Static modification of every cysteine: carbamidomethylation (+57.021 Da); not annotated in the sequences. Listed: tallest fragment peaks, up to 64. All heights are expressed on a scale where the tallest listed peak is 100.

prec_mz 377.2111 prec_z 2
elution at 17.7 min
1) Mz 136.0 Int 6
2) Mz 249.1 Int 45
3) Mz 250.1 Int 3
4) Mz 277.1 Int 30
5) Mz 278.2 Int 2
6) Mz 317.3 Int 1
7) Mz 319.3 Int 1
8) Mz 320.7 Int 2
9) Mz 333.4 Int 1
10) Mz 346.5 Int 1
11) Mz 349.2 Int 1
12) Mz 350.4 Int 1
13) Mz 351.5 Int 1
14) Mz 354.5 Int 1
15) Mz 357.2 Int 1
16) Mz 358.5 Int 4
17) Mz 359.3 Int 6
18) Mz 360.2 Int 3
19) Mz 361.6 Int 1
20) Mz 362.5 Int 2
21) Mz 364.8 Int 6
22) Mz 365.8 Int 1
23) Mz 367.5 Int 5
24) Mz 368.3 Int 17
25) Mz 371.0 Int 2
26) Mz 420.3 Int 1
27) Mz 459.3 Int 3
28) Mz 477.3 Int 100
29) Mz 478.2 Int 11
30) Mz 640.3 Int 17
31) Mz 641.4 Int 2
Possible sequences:
1. LYGTATK: 98%
Modifications: none | Theoretical neutral mass: 752.4069 Da | Error: +1.1 ppm | Explained intensity: 83% | Cleavages seen: 2 of 6 | Protein: DNA topoisomerase 2-beta (TOP2B, Q02880) | Species: Homo sapiens | Termini: one end was not made by the enzyme
Interpreted peaks:
mz,ion
136.0,immonium Y
249.1,a2
277.1,b2
368.3,precursor-H2O(2+)
459.3,y5-H2O
477.3,y5
478.2,y5 isotope
640.3,y6
641.4,y6 isotope

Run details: The sample comes from Homo sapiens. Sample conditions: strain: HEK293 (protein source); material: recombinant deubiquitinated TOP2B protein, gel band; treatment: ERK2 kinase; method: nano C18 LC-MS/MS, LTQ-Orbitrap Velos Pro, CID top-10. Enzymatic digestion was performed using trypsin. Fragmented by CID. Low-resolution MS/MS; allow 0.5 m/z on fragment masses.